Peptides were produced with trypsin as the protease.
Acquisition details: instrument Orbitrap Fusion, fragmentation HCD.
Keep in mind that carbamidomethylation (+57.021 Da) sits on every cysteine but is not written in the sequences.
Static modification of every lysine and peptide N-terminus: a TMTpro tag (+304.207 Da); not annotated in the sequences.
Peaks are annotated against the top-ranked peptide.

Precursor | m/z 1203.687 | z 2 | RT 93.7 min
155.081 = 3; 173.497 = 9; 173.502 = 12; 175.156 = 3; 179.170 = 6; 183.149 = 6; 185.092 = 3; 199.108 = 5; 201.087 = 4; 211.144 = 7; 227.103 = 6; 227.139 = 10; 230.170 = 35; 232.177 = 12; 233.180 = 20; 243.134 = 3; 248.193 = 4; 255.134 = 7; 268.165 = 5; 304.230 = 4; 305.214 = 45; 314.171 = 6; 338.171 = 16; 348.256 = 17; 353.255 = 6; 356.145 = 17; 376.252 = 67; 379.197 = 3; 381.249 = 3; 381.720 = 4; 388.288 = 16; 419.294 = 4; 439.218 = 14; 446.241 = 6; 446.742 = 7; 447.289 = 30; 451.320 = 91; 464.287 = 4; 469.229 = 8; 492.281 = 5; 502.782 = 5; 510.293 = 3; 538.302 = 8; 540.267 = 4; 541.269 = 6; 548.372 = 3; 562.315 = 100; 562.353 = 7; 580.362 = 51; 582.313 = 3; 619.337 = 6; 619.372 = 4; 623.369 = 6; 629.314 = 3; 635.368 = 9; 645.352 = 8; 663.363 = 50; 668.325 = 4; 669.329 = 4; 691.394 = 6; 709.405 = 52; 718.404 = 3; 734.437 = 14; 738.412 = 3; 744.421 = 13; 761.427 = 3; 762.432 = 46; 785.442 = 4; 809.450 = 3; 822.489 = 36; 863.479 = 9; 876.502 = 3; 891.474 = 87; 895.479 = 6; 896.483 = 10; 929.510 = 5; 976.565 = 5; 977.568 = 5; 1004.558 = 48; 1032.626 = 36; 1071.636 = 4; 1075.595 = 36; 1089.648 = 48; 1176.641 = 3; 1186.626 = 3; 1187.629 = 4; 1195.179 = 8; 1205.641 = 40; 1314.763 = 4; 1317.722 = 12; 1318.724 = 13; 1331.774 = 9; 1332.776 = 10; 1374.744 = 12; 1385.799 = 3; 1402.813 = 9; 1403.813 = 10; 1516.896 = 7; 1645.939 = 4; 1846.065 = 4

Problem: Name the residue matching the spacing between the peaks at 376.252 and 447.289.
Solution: With a residue mass of 71.037, alanine (A) matches the gap of 71.037.

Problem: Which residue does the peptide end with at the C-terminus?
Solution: It is lysine (K).

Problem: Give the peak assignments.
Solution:
451.320  y_1
580.362  y_2
709.405  y_3
822.489  y_4
1032.626  y_6
1089.648  y_7
1331.774  y_9
1402.813  y_10
376.252  b_1
447.289  b_2
562.315  b_3
663.363  b_4
762.432  b_5
891.474  b_6
1004.558  b_7
1075.595  b_8
1317.722  b_10
1374.744  b_11
562.353  y_2-H2O
691.394  y_3-H2O
1071.636  y_7-H2O
645.352  b_4-H2O
744.421  b_5-H2O
1186.626  b_9-H2O
348.256  a_1
419.294  a_2
635.368  a_4
734.437  a_5
863.479  a_6
976.565  a_7
1195.179  precursor-NH3 2+
155.081  internal GP
183.149  internal PL-CO
201.087  internal AE
211.144  internal PL
243.134  internal EL
268.165  internal LGP
314.171  internal ELA
381.249  internal LGPL
582.313  internal PLLEE
305.214  intact tag
977.568  a_7 isotope
1187.629  b_9-H2O isotope
1318.724  b_10 isotope
1332.776  y_9 isotope
1403.813  y_10 isotope

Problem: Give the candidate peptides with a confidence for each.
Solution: AADTVELAELGPLLEEK (prob. 99%)

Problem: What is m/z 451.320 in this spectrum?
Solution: Ion: y_1. m/z: 451.320. Corresponds to the last residue (K), charge 1+.

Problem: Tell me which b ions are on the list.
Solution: b1, b2, b3, b4, b5, b6, b7, b8, b10 and b11.

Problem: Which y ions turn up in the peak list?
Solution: y1, y2, y3, y4, y6, y7, y9 and y10.